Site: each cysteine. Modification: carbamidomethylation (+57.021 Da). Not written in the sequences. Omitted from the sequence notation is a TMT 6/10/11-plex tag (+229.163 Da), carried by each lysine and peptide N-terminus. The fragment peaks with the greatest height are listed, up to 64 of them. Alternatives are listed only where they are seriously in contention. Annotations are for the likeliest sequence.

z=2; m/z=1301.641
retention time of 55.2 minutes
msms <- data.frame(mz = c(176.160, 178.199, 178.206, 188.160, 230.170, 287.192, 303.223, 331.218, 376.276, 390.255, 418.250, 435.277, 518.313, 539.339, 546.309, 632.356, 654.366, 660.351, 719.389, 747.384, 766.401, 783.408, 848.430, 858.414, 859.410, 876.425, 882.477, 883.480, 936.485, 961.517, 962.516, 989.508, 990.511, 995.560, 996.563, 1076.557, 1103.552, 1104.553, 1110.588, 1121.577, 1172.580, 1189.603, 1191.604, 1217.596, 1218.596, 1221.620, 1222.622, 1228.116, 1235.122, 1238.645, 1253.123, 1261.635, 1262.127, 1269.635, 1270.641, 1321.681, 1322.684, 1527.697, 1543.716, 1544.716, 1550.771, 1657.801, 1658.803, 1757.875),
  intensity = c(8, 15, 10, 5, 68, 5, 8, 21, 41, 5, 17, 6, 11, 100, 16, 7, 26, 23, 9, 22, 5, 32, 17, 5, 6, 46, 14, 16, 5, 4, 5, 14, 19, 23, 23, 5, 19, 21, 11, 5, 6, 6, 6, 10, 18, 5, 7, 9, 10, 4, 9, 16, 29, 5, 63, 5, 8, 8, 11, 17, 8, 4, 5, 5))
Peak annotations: y1 +K (376.276); y2 +Y (539.339); y3 +D (654.366); y4 +E (783.408); y5 +V (882.477); y6 +L (995.560); y7 +D (1110.588); y8 +Q (1238.645); b1 +T (331.218); b2 +S (418.250); b3 +Q (546.309); b4 +N (660.351); b5 +S (747.384); b6 +E (876.425); b7 +L (989.508); b8 +N (1103.552); b9 +N (1217.596); y8-NH3 (1221.620); y9-CH4SO (1321.681); b6-H2O (858.414); b12-CH4SO (1543.716); a1 (303.223); a2 (390.255); a3 (518.313); a4 (632.356); a5 (719.389); a6 (848.430); a7 (961.517); a9 (1189.603); parent-CH4SO^2 (1269.635); intact tag (230.170); y5 iso1 (883.480); a7 iso1 (962.516); y6 iso1 (996.563); b8 iso1 (1104.553); y8-NH3 iso1 (1222.622); y9-CH4SO iso1 (1322.684); b12-CH4SO iso1 (1544.716)
Peptide: TSQNSELNNM[Oxidation]QDLVEDYK
Chance of being right: 0.99
Calculated monoisotopic mass: 2601.2634 Da
Bond coverage: 17 of 17
Protein's organism: Homo sapiens

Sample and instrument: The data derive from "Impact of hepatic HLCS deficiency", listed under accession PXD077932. Biological source: Mus musculus. Conditions of this sample: run type: fraction series; material: liver; genotype: Hlcs floxed; time: 24 h fasted; tmt mix: eGFP-injected control and iCre-injected Hlcs liver knockout; fraction: 23. The proteins underwent trypsin digestion. Setup: Orbitrap Fusion Lumos, HCD.